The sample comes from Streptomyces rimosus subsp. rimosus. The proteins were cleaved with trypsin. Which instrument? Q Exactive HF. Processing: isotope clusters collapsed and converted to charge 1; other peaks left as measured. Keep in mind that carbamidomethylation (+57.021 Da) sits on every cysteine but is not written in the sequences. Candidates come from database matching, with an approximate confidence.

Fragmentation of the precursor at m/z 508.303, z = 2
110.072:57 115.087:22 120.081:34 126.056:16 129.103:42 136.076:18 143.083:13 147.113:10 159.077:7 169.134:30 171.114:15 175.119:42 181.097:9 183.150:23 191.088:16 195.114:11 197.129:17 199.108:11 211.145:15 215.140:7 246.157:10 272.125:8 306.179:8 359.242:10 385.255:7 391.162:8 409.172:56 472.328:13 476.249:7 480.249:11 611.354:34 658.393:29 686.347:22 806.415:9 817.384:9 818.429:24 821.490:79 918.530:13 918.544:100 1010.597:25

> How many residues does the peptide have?
9 residues long.

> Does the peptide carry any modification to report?
No, none.

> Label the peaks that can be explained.
y1: 175.119
b2: 195.114
y5(2+): 306.179
y3: 385.255
y5: 611.354
y7: 821.490
y8: 918.544

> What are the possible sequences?
PPPLPEPLR
Confidence: 90%

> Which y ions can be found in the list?
y1, y3, y5, y7 and y8.